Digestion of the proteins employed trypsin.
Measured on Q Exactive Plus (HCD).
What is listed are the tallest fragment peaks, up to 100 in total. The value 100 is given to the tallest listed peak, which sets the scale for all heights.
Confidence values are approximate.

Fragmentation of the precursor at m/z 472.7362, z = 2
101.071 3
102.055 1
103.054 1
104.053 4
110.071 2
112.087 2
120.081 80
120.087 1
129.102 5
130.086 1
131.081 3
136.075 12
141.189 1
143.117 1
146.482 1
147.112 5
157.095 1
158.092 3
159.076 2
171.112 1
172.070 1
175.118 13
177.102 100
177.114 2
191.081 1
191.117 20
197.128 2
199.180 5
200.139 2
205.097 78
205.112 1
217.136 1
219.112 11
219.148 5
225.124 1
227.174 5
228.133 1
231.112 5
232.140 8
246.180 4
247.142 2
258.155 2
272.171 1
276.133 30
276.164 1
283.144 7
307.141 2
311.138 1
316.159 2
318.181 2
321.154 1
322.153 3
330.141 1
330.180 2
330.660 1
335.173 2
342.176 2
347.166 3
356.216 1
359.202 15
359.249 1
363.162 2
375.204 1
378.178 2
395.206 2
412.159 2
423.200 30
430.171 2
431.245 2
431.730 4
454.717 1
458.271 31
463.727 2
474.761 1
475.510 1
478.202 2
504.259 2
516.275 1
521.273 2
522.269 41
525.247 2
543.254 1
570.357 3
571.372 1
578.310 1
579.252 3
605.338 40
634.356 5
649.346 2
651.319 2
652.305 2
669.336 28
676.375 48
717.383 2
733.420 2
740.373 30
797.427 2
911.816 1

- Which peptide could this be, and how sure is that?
  GFAFVTM[+15.9949]R, very strong

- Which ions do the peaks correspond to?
  175.118 is y1, 322.153 is y2, 669.336 is y5, 335.173 is y5^2+, 740.373 is y6, 205.097 is b2, 276.133 is b3, 423.200 is b4, 522.269 is b5, 158.092 is y1-NH3, 258.155 is y2-CH4SO, 359.202 is y3-CH4SO, 458.271 is y4-CH4SO, 605.338 is y5-CH4SO, 651.319 is y5-H2O, 652.305 is y5-NH3, 676.375 is y6-CH4SO, 504.259 is b5-H2O, 177.102 is a2, 395.206 is a4, 463.727 is parent-H2O^2+, 191.117 is internal FA-CO, 219.112 is internal FA, 219.148 is internal FV-CO, 247.142 is internal FV, 318.181 is internal AFV, 104.053 is immonium M, 112.087 is immonium R-NH3, 120.081 is immonium F